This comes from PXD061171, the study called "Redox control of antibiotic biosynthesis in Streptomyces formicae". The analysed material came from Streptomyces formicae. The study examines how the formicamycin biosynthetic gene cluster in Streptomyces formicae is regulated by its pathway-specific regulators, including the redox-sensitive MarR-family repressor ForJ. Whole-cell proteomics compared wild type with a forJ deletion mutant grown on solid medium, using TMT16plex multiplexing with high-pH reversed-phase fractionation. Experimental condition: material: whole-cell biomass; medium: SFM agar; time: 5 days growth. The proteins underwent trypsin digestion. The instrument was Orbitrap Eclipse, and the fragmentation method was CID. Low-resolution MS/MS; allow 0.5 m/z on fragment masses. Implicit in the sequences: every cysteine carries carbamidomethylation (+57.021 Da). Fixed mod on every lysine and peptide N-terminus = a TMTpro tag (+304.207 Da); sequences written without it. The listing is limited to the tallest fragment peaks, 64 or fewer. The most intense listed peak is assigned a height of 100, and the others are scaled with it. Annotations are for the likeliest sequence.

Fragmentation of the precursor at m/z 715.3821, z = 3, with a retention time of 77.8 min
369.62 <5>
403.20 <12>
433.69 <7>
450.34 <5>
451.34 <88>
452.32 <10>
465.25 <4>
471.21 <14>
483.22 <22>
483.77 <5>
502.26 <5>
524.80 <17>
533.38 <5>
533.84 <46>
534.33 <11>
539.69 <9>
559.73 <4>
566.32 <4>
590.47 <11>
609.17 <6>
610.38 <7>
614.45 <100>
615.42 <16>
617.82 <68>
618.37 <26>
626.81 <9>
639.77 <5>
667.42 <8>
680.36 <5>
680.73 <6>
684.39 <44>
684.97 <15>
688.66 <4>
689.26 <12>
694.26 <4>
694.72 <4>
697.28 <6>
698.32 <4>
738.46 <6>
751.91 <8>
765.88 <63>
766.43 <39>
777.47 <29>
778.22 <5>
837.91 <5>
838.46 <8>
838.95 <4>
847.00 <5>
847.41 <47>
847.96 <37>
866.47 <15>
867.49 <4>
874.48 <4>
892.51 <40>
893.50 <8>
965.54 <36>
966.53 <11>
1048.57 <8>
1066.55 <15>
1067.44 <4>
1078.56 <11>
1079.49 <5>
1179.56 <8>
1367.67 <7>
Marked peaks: b(6)++ at 433.69; y(1) at 451.34; y(1) iso1 at 452.32; b(7)++ at 483.22; b(8)-H2O++ at 524.80; b(8)++ at 533.84; y(5)++ at 539.69; y(6)++ at 590.47; b(3) at 610.38; y(2) at 614.45; y(2) iso1 at 615.42; b(9)-H2O++ at 617.82; b(9)++ at 626.81; y(7)++ at 639.77; b(4) at 667.42; b(10)++ at 684.39; b(5) at 738.46; b(11)++ at 765.88; y(3) at 777.47; b(12)++ at 847.41; b(6) at 866.47; b(6) iso1 at 867.49; y(4)-H2O at 874.48; y(4) at 892.51; y(4) iso1 at 893.50; b(7) at 965.54; b(7) iso1 at 966.53; b(8)-H2O at 1048.57; b(8) at 1066.55; b(8) iso1 at 1067.44; y(5) at 1078.56; y(5) iso1 at 1079.49; y(6) at 1179.56; b(10) at 1367.67
Candidates, best first:
#1 AAYGAQVTWDYYK	0.99
Formula: C89[13C]14H148N18[15N]4O27
Precursor error: +0.4 ppm
Bond coverage: 10 of 12
Measured neutral mass: 2143.124 Da
Specificity: one end was not made by the enzyme
Order taken from the database: A1-Y3